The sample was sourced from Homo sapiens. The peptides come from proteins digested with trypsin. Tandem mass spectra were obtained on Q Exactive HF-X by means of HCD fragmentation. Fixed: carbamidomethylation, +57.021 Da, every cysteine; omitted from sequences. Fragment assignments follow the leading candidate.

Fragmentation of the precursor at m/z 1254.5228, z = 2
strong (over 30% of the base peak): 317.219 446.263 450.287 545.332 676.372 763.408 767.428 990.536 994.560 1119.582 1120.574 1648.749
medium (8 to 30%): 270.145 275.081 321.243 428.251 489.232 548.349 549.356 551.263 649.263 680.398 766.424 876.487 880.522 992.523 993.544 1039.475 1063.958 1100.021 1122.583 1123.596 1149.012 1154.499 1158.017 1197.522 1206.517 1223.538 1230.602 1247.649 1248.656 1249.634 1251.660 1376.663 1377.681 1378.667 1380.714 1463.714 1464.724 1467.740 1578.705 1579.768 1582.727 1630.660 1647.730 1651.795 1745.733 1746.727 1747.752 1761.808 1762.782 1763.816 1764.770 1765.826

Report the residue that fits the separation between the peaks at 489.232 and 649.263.
The two peaks differ by 160.031; this matches cysteine (C) with carbamidomethylation, residue mass 160.031.

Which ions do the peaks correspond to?
317.219 y3+
446.263 y4+
545.332 y5+
676.372 y6+
763.408 y7+
876.487 y8+
990.536 y9+
1119.582 y10+
1247.649 y11+
1376.663 y12+
1463.714 y13+
1745.733 y15+
489.232 b5+
649.263 b6+
428.251 y4-H2O+
1230.602 y11-NH3+
1761.808 y16-H3PO4+
270.145 b3-H2O+
1464.724 y13+ isotope
1746.727 y15+ isotope

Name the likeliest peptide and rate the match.
SSLSNCNS[Phospho]DSEQENISMVEGLK [95%]

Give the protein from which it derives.
SHC SH2 domain-binding protein 1 (SHCBP1, Q8NEM2), residues 266 to 287.

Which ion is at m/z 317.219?
Peak at m/z 317.219, assigned y3+: the last 3 residues (GLK), charge 1+.